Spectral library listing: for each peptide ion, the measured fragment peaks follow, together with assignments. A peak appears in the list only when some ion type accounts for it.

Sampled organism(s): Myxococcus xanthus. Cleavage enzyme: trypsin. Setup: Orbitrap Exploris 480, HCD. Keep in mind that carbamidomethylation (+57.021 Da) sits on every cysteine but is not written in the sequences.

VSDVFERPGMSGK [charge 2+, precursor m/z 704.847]
302.135 50 b3+
554.280 35 y10++
576.270 27 y6+
611.795 32 y11++
655.308 78 y12++
659.307 23 b6-H2O+
677.306 41 b6+
695.840 100 prec-H2O++
861.416 27 y8+
930.450 24 b8+
1008.494 73 y9+
1222.583 28 y11+
Reliability: 0.99

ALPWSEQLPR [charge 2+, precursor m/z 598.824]
255.146 2 y2-NH3+
256.144 22 int(PW-CO)
272.172 10 y2+
284.139 22 int(PW)
371.172 3 int(PWS)
385.256 4 y3+
458.234 3 y7++
497.758 10 y8-H2O++
506.764 100 y8++
513.317 5 y4+
555.295 2 b5+
642.352 8 y5+
711.381 2 y6-H2O+
729.389 59 y6+
915.467 28 y7+
1012.521 30 y8+
Reliability: 0.99

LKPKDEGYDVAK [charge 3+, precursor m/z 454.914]
317.215 10 y3+
341.182 6 int(PKD)
470.227 4 int(PKDE)
504.238 4 y9-NH3++
512.751 15 y9++
552.273 4 y10-H2O++
561.277 100 y10++
595.307 3 y5+
625.320 11 y11++
652.331 9 y6+
781.364 8 y7+
896.399 32 y8+
1024.502 10 y9+
Reliability: 0.99

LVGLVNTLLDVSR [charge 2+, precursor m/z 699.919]
270.179 100 b3+
355.271 31 a4+
383.269 28 b4+
589.325 54 y5+
702.412 26 y6+
803.463 40 y7+
917.497 97 y8+
1016.564 94 y9+
1186.683 93 y11+
Reliability: 0.99

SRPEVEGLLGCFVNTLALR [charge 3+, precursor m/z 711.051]
359.241 17 y3+
378.188 16 b7++
434.726 27 b8++
470.228 14 b4+
472.323 18 y4+
491.272 25 b9++
573.374 27 y5+
687.413 93 y6+
755.376 50 b7+
786.484 62 y7+
868.456 100 b8+
933.553 89 y8+
981.539 31 b9+
1038.569 30 b10+
1093.592 30 y9+
1150.597 73 y10+
Reliability: 0.99